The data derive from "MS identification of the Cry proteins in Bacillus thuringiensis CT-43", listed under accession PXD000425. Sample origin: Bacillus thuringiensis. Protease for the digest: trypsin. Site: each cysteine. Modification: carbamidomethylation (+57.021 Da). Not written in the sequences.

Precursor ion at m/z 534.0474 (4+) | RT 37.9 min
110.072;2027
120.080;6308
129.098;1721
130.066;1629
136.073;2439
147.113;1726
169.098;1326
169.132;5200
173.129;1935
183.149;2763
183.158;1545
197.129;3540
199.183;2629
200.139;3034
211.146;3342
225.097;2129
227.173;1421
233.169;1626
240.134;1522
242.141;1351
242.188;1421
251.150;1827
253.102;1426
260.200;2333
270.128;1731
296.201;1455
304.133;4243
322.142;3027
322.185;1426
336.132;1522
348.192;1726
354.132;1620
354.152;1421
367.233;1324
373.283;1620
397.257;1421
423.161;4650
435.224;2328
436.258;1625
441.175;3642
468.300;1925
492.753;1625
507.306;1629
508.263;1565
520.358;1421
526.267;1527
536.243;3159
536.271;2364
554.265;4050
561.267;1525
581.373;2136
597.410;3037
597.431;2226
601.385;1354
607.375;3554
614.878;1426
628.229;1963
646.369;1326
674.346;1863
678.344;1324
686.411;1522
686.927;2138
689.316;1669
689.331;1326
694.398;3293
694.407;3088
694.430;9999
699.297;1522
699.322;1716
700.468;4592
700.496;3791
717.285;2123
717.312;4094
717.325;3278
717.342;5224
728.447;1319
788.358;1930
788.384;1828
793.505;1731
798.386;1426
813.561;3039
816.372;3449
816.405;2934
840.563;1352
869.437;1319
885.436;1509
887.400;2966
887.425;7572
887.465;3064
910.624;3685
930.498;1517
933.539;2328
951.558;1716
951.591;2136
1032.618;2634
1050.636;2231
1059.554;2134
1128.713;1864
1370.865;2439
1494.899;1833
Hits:
- TDHSLYVAPVVGTVSSFLLK (prob. 99%)
Mods: none
Elemental formula: C99H157N23O29
Monoisotopic mass: 2132.1518 Da
Error: +4.1 ppm
Matched intensity: 37%
Bond coverage: 14 of 19
Neutral mass: 2132.160 Da
Order not fixed by the main ion series: T1-S4, G12-V14
Identified fragments: 887.425 = b8 | 120.080 = F immonium | 423.161 = b4-18 | 304.133 = int. SSF-18 | 554.265 = b5 | 441.175 = b4 | 607.375 = y5 | 717.325 = b6 | 536.243 = b5-18 | 694.407 = y6 | 322.142 = int. SSF | 816.405 = b7 | 1032.618 = y10-18 | 136.073 = Y immonium | 260.200 = y2 | 435.224 = int. SSFL | 933.539 = y9-18 | 1050.636 = y10 | 110.072 = H immonium | 147.113 = y1 | 348.192 = int. SFL | 699.322 = b6-18 | 951.558 = y9 | 492.753 = b9^2 | 373.283 = y3 | 526.267 = a5 | 336.132 = b3-18 | 296.201 = int. PVV | 614.878 = y12-18^2 | 798.386 = b7-18 | 242.188 = y2-18 | 520.358 = y4 | 689.331 = a6 | 869.437 = b8-18